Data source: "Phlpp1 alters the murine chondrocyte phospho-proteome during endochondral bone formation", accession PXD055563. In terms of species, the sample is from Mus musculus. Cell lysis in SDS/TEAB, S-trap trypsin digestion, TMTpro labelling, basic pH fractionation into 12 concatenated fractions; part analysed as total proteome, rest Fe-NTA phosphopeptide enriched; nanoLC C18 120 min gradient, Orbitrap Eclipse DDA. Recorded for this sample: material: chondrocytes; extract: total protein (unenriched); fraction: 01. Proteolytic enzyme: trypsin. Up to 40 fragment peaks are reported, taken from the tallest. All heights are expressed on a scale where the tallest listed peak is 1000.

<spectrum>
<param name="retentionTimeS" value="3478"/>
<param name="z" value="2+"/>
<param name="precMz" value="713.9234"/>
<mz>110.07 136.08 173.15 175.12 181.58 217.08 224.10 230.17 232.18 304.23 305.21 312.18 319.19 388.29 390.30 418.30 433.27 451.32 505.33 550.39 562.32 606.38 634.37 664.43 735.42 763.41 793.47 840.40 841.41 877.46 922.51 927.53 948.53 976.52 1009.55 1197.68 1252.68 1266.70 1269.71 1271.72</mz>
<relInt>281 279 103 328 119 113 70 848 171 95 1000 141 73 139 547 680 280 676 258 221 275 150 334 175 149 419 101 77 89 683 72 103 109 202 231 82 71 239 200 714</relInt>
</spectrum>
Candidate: (tmtpro)-LSEENVK(tmtpro) - very high
Precursor mass error: -0.1 ppm | Share of listed intensity explained: 56% | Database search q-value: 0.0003 | From protein: Transport and Golgi organization protein 1 homolog (Mia3, Q8BI84) | Location: 1364-1370
Annotated peaks: 451.32 y1, 550.39 y2, 664.43 y3, 793.47 y4, 922.51 y5, 1009.55 y6, 418.30 b1, 505.33 b2, 634.37 b3, 763.41 b4, 877.46 b5, 976.52 b6, 390.30 a1, 606.38 a3, 735.42 a4, 948.53 a6, 217.08 int. SE, 305.21 cleaved tag